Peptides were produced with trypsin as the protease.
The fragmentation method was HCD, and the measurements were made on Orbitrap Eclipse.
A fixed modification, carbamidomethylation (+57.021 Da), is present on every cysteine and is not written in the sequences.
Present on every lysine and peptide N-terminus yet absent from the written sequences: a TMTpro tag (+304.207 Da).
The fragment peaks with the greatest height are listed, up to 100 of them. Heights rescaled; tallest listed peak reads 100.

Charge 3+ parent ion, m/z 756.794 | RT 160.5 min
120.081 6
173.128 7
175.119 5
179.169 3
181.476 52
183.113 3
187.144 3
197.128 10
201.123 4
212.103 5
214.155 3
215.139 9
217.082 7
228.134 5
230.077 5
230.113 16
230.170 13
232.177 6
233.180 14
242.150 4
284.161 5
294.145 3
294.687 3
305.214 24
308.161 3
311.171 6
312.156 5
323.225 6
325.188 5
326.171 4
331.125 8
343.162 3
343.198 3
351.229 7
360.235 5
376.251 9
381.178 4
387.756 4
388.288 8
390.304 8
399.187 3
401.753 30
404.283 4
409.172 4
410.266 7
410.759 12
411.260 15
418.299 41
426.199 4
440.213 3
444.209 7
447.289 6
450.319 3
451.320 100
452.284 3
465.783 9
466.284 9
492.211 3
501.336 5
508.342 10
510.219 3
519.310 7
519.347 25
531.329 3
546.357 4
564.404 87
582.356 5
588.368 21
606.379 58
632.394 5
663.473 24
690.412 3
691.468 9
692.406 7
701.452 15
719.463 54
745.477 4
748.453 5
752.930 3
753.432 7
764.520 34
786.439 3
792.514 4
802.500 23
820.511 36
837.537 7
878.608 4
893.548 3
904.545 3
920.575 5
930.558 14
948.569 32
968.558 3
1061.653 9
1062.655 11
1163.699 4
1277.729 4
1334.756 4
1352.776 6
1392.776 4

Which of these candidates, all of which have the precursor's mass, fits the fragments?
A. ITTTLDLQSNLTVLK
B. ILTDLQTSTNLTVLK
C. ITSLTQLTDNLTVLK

Answer: C, ITSLTQLTDNLTVLK. Matching the b and y ions to the spectrum gives 8 for A, 6 for B and 12 for C.

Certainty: near certain
Ions assigned: 173.128 internal SL-CO, 183.113 internal SL-H2O, 187.144 internal LT-CO, 197.128 internal LT-H2O, 201.123 internal SL, 212.103 internal TQ-H2O, 214.155 internal QL-CO, 215.139 internal LT, 217.082 internal TD, 228.134 internal NL, 230.077 internal DN, 230.113 internal TQ, 242.150 internal QL, 305.214 intact tag, 325.188 internal LTQ-H2O, 331.125 internal TDN, 343.162 internal DNL, 343.198 internal LTQ, 390.304 a1+, 418.299 b1+, 444.209 internal LTDN, 451.320 y1+, 501.336 b2-H2O+, 519.347 b2+, 564.404 y2+, 588.368 b3-H2O+, 606.379 b3+, 663.473 y3+, 691.468 a4+, 701.452 b4-H2O+, 719.463 b4+, 764.520 y4+, 792.514 a5+, 802.500 b5-H2O+, 820.511 b5+, 920.575 a6+, 930.558 b6-H2O+, 948.569 b6+, 1061.653 b7+, 1062.655 b7+ iso1, 1277.729 b9+